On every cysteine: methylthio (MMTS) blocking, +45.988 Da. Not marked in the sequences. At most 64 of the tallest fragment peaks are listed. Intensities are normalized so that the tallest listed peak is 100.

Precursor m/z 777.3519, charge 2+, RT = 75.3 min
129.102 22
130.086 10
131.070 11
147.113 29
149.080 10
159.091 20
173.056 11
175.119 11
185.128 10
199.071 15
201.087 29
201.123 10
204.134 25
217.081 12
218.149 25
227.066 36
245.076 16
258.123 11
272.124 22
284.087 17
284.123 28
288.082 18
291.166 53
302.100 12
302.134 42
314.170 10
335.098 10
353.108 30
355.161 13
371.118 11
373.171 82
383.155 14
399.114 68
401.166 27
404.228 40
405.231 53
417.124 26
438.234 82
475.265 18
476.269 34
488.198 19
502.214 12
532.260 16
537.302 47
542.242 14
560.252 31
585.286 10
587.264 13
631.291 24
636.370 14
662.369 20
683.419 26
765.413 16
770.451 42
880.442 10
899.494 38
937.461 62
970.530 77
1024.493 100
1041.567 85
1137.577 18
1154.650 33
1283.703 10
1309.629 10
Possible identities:
  EN(+0.98)GDLSGDEVVFSGK (probable)
Mods: deamidation on N2
Formula: C65H100N16O28
Backbone bonds with an ion: 13 of 14
Neutral mass: 1552.689 Da
Peak assignments: 129.102 = y1-H2O, 130.086 = y1-NH3, 147.113 = y1, 204.134 = y2, 217.081 = a2, 227.066 = b2-H2O, 245.076 = b2, 284.087 = b3-H2O, 288.082 = internal N(+0.98)GD, 291.166 = y3, 302.100 = b3, 373.171 = internal GDLS, 399.114 = b4-H2O, 401.166 = internal N(+0.98)GDL, 417.124 = b4, 438.234 = y4, 537.302 = y5, 636.370 = y6, 765.413 = y7, 880.442 = y8, 937.461 = y9, 1024.493 = y10, 1137.577 = y11, 1309.629 = y13

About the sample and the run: The sample was obtained from Marchantia polymorpha. Digestion: trypsin. These are HCD spectra acquired on Orbitrap Exploris 480.